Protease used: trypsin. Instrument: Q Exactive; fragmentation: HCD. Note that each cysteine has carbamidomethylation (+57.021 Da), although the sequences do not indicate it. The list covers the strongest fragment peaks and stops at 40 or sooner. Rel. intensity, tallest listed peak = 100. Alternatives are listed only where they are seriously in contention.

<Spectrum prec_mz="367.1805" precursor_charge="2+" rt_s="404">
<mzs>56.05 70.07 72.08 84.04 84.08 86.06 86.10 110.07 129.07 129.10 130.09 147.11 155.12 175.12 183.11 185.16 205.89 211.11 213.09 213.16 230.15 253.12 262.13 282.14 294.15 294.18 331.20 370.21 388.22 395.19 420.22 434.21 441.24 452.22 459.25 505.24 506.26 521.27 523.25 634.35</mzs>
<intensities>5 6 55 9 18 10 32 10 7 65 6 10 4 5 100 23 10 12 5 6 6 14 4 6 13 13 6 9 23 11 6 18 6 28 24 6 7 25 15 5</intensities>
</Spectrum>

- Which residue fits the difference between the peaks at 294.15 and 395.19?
  The residue mass of threonine (T) is 101.05, which matches the gap of 101.04.

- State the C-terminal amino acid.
  Lysine, K.

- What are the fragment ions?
  y1 +K 147.11
y2 +M(ox) 294.15
y3 +T 395.19
y4 +G 452.22
y5 +A 523.25
y5^2 262.13
b2 +(pyro)-QV 211.11
b3 +A 282.14
y1-H2O 129.10
y1-NH3 130.09
y2-CH4SO 230.15
y3-CH4SO 331.20
y4-CH4SO 388.22
y4-H2O 434.21
y5-CH4SO 459.25
y5-H2O 505.24
y5-H2O^2 253.12
a1 84.04
a2 183.11
internal AG 129.07
imm(V) 72.08
imm(K-NH3) 84.08

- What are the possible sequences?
  * (pyro)-QVAGTM(ox)K [99%]

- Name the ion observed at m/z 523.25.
  The signal at m/z 523.25 corresponds to y5, namely the last 5 residues (AGTMK), charge 1+.

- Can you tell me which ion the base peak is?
  mz=183.11; ion=a2; description=the first 2 residues (QV), charge 1+, minus CO

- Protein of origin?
  ATP synthase F(1) complex subunit alpha, mitochondrial (Atp5f1a, Q03265), residues 428 to 434.

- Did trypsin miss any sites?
  No, none.